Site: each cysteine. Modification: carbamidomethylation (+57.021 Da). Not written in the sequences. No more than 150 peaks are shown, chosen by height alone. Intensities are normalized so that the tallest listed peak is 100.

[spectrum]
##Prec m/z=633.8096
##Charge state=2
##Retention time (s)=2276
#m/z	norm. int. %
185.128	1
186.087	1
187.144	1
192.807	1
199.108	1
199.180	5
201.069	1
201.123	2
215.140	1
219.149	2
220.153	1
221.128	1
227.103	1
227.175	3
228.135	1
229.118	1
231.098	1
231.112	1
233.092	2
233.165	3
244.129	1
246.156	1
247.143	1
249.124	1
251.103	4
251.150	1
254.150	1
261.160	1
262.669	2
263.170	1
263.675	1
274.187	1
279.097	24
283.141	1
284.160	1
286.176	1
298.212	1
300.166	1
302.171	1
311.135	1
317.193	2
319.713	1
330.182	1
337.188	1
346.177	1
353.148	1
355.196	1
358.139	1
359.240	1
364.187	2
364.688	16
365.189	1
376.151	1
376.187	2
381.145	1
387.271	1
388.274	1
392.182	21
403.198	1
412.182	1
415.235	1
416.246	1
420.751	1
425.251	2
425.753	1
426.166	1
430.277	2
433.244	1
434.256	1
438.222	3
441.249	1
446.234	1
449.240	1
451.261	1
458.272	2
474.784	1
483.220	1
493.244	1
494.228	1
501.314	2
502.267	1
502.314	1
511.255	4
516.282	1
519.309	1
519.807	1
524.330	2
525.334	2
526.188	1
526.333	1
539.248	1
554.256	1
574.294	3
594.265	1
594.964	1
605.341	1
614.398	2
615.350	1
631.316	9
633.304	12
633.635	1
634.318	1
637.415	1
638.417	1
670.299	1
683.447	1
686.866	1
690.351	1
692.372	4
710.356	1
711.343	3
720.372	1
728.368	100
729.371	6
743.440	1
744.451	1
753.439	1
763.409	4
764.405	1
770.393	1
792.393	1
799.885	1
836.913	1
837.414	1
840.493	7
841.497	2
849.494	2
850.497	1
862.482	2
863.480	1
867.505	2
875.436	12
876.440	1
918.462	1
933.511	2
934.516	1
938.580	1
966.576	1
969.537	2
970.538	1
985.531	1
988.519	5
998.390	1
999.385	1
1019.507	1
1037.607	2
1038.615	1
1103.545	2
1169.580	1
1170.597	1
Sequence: YDLFPGGAEAAR
Match probability: 0.99
Formula: C57H83N15O18; Monoisotopic mass: 1265.6041 Da; Error: +0.5 ppm; Matched intensity: 62%; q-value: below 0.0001; From protein: Gpi-anchor transamidase-like protein (CTHT_0035330, G0S6R5); Precursor neutral mass: 1265.605 Da; Stretches of unproven order: G7-A8, A11-R12
Annotated peaks: 728.368 [y8]; 279.097 [b2]; 392.182 [b3]; 364.688 [y8++]; 875.436 [y9]; 631.316 [y7]; 729.371 [y8 isotope]; 988.519 [y10]; 511.255 [a4]; 251.103 [a2]; 233.165 [LF-CO internal]; 438.222 [y9++]; 711.343 [y8-NH3]; 574.294 [y6]; 364.187 [a3]; 317.193 [y3]; 1103.545 [y11]; 201.123 [DL-CO internal]; 376.187 [DLF internal]; 261.160 [LF internal]; 876.440 [y9 isotope]; 229.118 [DL internal]; 415.235 [LFPG internal]; 283.141 [PGGA internal]; 412.182 [PGGAE internal]; 710.356 [y8-H2O]; 365.189 [y8++ isotope]; 539.248 [b4]; 446.234 [y4]; 483.220 [PGGAEA internal]; 300.166 [y3-NH3]; 246.156 [y2]; 186.087 [GGA internal]
Probable co-eluting peptide: LAVRPAATSVAVASFPSVR, charge 3, m/z 633.70; its peaks: 185.128 [b2]; 274.187 [y2]; 458.272 [y4]; 605.341 [y5]; 692.372 [y6]; 763.409 [y7]; 862.482 [y8]; 867.505 [b9]; 933.511 [y9]; 966.576 [b10]; 1037.607 [b11]

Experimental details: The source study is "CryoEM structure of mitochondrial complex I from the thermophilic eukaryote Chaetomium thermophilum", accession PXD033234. The sample under study is from Thermochaetoides thermophila. Conditions of this sample: material: purified mitochondrial complex I. Digested with trypsin. The instrument in this experiment was Orbitrap Fusion Lumos; ions were fragmented by HCD.